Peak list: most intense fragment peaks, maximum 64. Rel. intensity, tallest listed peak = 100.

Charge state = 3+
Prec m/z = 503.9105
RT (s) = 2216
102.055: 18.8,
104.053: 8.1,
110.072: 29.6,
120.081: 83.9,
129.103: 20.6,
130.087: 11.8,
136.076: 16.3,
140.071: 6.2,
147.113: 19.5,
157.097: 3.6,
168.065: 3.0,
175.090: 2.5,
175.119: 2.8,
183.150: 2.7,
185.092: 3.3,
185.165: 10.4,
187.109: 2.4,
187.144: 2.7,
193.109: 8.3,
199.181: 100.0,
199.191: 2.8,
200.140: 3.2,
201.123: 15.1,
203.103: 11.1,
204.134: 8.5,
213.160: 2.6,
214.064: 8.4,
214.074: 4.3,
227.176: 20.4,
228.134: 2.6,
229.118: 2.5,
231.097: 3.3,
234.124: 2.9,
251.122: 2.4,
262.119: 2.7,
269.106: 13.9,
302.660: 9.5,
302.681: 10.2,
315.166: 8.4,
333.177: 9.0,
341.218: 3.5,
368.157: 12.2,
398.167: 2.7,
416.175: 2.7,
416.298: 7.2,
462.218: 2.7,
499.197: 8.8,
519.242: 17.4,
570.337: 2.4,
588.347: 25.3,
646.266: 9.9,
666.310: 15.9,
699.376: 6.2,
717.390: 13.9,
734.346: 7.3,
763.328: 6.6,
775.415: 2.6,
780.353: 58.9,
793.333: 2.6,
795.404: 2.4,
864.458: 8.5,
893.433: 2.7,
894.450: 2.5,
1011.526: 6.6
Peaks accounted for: y1 = 147.113; y3 = 416.298; y5 = 588.347; y6 = 717.390; y7 = 864.458; y8 = 1011.526; b2 = 231.097; b3 = 368.157; b4 = 499.197; b5 = 646.266; b6 = 793.333; y1-H2O = 129.103; y1-NH3 = 130.087; y3-NH3++ = 200.140; y5-H2O = 570.337; y6-H2O = 699.376; a2 = 203.103; int HMF = 416.175; immonium E = 102.055; immonium M = 104.053; immonium H = 110.072; immonium F = 120.081
Putative peptide: TEHMFFEGDRIK - near certain, 99%
PTMs: none | Elemental formula: C67H100N18O20S | Matched intensity: 43% | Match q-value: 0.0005 | Measured neutral mass: 1508.710 Da | Residues the ladder does not order: T1-E2, G8-D9, R10-I11

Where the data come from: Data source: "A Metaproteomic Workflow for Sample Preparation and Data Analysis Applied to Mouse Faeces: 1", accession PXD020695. Conditions of this sample: organism: mouse gut metagenome; material: faeces. Proteins were cut into peptides with trypsin. Spectra from Q Exactive HF, fragmentation method HCD.